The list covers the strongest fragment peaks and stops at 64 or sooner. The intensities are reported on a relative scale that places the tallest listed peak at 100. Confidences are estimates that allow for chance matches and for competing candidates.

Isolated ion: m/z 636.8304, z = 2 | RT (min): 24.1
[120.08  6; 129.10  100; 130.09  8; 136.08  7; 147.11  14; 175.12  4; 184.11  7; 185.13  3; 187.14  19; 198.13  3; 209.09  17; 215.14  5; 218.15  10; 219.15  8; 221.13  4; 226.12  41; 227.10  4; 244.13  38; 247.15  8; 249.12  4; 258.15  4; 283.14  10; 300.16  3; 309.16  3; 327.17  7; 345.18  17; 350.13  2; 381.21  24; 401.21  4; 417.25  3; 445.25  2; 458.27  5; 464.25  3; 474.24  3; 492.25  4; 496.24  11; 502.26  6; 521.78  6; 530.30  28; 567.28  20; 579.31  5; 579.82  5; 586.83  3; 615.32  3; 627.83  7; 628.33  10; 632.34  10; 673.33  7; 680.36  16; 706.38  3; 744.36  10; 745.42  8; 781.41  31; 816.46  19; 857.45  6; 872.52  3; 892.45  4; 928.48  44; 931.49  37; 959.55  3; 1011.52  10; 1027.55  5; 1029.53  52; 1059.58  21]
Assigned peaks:
ion	m/z
y1	147.11
y2	218.15
y3	381.21
y4	496.24
y5	567.28
y6	680.36
y7	781.41
y8	928.48
y9	1029.53
y10++	579.31
b2	244.13
b3	345.18
b4	492.25
b6	706.38
b8	892.45
y1-H2O	129.10
y1-NH3	130.09
y9-H2O	1011.52
b2-H2O	226.12
b2-NH3	227.10
b3-H2O	327.17
b4-H2O	474.24
a4	464.25
precursor-H2O++	627.83
int IA	185.13
int TF-CO	221.13
int TF	249.12
int IAD	300.16
int TIAD	401.21
immonium F	120.08
immonium Y	136.08
precursor-H2O++ iso1	628.33
Candidate sequences:
1. DKTFTIADYAK [99%]
Calculated mass: 1271.6398 Da
Precursor mass error: +5.1 ppm
Intensity explained: 65%
Backbone bonds with an ion: 10 of 10
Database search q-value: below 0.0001
Organism: Methanococcus maripaludis
Precursor neutral mass: 1271.646 Da
Likely also present: TLKDAINETLR (2+), giving y1 175.12, b2 215.14, b4 458.27, y5 632.34, y6 745.42, y7 816.46, y8 931.49, y9 1059.58

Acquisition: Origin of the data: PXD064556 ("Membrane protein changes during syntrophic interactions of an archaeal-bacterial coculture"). Organisms in this study: Nitratidesulfovibrio vulgaris str. Hildenborough and Methanococcus maripaludis S2. The sample: material: whole cells; medium: CCMA medium, anaerobic, 37 °C; time: stationary phase. Cleavage enzyme: trypsin. MS instrument: Orbitrap Exploris 480 | fragmentation: HCD.